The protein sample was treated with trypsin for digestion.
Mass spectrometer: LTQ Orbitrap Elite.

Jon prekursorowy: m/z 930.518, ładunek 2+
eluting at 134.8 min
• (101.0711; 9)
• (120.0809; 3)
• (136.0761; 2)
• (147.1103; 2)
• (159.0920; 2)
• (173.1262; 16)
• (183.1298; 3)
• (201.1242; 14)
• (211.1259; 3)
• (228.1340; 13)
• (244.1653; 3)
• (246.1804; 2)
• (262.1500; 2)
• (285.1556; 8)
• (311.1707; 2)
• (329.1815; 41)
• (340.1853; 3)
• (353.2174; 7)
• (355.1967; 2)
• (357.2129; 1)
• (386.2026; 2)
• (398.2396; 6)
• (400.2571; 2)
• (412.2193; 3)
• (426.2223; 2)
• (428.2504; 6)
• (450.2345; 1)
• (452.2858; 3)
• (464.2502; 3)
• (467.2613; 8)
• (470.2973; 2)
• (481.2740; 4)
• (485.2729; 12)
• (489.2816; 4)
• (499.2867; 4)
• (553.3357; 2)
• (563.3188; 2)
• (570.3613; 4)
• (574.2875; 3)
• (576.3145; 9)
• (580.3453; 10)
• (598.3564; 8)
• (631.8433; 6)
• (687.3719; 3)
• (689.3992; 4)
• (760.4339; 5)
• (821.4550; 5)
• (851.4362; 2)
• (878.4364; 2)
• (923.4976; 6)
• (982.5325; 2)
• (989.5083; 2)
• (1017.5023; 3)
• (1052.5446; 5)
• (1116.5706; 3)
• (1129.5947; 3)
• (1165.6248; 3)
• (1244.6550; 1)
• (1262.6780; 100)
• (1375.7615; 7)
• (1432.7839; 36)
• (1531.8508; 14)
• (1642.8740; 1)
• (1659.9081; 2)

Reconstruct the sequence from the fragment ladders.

Precursor m/z 930.518 at 2+ works out to 1859.021 Da neutral mass.

Beginning at water plus a proton (19.018), read the y ions from the C-terminus:
y1 147.1103: +128.0925 = K
y2 246.1804: +99.0701 = V
y4 489.2816: +243.1012 = a mass that would fit D + Q, or E + N, or G + W
y5 576.3145: +87.0329 = S
y6 689.3992: +113.0847 = L/I
y7 760.4339: +71.0347 = A
y8 923.4976: +163.0637 = Y
y9 1052.5446: +129.0470 = E
y10 1165.6248: +113.0802 = L/I
y11 1262.6780: +97.0532 = P
y12 1375.7615: +113.0835 = L/I
y13 1432.7839: +57.0224 = G
y14 1531.8508: +99.0669 = V
y15 1659.9081: +128.0573 = Q
The whole peptide (MH+) lies 200.12 above the last y ion, matching a mass that would fit L/I + S, or T + V

b ions in order from the N-terminus, measured from a proton (1.007):
b2 201.1242: +200.1169 = a mass that would fit L/I + S, or T + V
b3 329.1815: +128.0573 = Q
b4 428.2504: +99.0689 = V
b5 485.2729: +57.0225 = G
b6 598.3564: +113.0835 = L/I

These singly charged ions give only part of the sequence: {200.1169}QVGLPLEYALS{243.1012}VK. Leu and Ile weigh the same, so both are written L.

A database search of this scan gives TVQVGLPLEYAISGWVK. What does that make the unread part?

- TV: calculated 200.116, observed 200.1169
- GW: calculated 243.101, observed 243.1012
Whole peptide: calculated 1859.019 Da, measured 1859.021.

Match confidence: firm
Assigned peaks: Imm-Q 101.0711; Imm-Y 136.0761; y1 147.1103; Imm-W 159.0920; a2 173.1262; b2 201.1242; internal VQ 228.1340; y2 246.1804; internal QVG 285.1556; b3-H2O 311.1707; b3 329.1815; internal PLE 340.1853; internal QVGL 398.2396; a4 400.2571; b4 428.2504; b5-H2O 467.2613; b5 485.2729; y4 489.2816; a6 570.3613; internal PLEYA 574.2875; y5 576.3145; b6-H2O 580.3453; b6 598.3564; y11++ 631.8433; internal PLEYAI 687.3719; y6 689.3992; y7 760.4339; y15-H2O++ 821.4550; y8 923.4976; y9 1052.5446; y10 1165.6248; y11 1262.6780; y12 1375.7615; y13 1432.7839; y14 1531.8508; y15-NH3 1642.8740; y15 1659.9081